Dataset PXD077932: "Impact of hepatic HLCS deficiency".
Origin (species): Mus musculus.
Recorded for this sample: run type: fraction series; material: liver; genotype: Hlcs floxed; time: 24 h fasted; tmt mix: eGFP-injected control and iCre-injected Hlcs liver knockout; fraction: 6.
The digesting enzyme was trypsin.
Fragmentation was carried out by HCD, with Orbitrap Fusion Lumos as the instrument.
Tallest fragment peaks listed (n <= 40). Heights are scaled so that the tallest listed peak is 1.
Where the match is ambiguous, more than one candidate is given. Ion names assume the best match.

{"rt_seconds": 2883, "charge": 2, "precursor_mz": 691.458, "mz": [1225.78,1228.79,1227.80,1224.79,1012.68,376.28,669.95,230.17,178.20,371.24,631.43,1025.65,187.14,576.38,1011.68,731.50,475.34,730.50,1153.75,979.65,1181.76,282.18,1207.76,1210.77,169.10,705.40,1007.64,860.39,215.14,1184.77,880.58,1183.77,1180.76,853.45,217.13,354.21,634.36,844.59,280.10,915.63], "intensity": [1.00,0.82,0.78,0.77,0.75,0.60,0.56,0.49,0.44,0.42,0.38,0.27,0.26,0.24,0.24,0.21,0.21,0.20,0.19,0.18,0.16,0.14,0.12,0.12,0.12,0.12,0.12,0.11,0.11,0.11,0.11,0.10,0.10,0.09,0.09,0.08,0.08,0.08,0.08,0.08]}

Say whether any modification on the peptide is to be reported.
Yes. Modification list: a TMT 6/10/11-plex tag on K11.

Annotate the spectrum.
  376.28 y1
  475.34 y2
  631.43 y4
  730.50 y5
  1011.68 y8
  215.14 b2
  371.24 b3
  354.21 b3-NH3
  187.14 a2
  282.18 internal-PAL
  230.17 tag ion

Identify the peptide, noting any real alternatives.
TLRPALVGVVK(tmt) - 0.99

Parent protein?
GrpE protein homolog 1, mitochondrial (Grpel1, Q99LP6), residues 205 to 215.